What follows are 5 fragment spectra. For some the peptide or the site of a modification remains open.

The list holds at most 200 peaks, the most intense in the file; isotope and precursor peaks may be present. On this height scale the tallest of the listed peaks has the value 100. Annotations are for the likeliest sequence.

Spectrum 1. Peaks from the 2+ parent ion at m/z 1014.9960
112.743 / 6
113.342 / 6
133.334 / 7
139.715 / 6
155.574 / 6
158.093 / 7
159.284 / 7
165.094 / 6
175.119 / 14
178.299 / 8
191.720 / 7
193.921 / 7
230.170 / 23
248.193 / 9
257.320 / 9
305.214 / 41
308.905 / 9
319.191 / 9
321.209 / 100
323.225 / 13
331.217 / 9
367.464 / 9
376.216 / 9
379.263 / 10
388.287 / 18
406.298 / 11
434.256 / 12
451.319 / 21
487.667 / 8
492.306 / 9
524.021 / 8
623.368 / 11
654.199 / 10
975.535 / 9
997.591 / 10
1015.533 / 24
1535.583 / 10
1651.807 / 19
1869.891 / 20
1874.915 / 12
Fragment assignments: -
Top hit: unassigned

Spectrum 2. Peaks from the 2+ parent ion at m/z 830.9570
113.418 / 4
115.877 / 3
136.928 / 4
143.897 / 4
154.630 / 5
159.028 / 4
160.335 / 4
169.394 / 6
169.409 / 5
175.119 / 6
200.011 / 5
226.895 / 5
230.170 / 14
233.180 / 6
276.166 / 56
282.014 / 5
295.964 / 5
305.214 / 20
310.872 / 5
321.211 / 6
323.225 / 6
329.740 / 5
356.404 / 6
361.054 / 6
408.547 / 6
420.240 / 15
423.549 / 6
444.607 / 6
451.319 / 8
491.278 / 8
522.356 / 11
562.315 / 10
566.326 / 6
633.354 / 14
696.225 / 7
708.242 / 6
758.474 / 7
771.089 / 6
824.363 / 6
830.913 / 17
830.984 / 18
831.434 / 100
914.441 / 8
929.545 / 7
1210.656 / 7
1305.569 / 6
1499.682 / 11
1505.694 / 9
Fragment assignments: -
Top hit: unidentified

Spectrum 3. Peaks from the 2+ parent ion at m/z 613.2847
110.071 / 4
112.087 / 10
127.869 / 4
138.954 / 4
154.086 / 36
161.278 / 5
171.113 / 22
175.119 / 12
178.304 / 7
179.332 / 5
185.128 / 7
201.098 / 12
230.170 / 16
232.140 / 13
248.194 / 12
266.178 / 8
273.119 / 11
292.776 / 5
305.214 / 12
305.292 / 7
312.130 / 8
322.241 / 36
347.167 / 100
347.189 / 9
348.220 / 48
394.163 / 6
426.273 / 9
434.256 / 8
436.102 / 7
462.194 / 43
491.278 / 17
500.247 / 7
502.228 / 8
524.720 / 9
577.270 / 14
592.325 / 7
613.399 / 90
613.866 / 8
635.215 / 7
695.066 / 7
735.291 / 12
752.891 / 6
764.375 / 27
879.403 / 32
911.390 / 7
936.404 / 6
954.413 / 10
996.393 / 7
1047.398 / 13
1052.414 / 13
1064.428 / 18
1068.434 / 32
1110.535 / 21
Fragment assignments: 175.119 y1, 735.291 y6, 434.256 b1, 491.278 b2, 112.087 imm R-NH3, 305.214 intact tag
Top hit: [+304.2071]-EGQADC[+45.9877]PR (45%)

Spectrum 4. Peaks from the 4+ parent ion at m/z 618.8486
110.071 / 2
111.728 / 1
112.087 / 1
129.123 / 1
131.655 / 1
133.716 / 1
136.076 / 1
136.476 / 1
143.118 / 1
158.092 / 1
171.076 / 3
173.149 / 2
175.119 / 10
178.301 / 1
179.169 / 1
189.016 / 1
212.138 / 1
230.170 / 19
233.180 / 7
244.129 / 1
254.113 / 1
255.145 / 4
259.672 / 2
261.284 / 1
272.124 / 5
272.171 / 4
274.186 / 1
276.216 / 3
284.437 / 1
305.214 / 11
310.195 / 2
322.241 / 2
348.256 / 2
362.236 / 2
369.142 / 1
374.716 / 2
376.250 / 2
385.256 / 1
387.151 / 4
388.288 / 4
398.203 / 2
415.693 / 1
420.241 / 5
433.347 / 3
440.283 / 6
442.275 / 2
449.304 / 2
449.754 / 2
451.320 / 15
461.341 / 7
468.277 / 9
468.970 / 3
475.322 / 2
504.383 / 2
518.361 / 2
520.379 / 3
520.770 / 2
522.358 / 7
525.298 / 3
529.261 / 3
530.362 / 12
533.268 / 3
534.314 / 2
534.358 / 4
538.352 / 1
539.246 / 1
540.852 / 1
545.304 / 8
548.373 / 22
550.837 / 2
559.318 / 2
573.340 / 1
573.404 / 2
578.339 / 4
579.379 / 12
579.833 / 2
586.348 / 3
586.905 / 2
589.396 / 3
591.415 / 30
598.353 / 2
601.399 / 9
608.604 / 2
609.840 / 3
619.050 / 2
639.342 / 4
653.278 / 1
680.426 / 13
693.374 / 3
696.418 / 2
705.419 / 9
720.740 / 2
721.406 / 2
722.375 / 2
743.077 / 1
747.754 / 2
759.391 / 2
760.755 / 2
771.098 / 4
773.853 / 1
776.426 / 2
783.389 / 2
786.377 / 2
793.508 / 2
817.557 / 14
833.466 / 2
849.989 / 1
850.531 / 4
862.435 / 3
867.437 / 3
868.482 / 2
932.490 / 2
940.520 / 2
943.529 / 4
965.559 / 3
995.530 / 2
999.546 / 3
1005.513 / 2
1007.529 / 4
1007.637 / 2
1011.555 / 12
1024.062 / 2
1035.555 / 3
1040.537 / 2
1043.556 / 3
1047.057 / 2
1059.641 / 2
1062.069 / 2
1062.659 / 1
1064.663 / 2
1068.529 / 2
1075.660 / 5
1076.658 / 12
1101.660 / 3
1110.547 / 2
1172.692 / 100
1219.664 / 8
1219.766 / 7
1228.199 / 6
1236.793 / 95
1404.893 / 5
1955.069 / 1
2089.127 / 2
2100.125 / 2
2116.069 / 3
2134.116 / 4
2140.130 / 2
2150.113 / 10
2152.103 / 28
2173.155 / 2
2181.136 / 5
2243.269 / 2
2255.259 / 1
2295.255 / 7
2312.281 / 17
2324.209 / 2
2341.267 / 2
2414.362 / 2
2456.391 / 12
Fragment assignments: -
Top hit: unassigned

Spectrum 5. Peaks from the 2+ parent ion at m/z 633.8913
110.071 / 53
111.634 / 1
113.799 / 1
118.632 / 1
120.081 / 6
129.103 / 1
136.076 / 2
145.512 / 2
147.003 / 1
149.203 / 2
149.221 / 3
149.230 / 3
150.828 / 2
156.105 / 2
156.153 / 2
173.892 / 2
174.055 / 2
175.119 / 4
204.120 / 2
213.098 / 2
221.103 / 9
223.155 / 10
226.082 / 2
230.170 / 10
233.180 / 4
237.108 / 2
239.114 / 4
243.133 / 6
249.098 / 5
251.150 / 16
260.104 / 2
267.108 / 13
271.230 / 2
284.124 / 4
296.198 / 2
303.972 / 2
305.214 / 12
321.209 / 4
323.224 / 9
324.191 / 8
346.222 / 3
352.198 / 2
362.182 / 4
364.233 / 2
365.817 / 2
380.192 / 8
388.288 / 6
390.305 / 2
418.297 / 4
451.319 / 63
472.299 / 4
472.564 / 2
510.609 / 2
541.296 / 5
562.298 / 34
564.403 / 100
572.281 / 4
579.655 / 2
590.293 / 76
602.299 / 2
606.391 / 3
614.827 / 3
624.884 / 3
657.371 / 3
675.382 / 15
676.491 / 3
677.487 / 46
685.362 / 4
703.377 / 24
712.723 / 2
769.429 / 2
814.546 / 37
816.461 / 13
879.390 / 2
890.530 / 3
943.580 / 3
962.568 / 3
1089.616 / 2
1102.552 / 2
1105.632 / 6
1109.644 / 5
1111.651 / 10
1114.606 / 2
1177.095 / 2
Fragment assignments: -
Top hit: unassigned

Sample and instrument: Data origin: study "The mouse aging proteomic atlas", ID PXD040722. The material is from Mus musculus. Proteins were digested with trypsin. Mass spectrometer used: Orbitrap Fusion Lumos.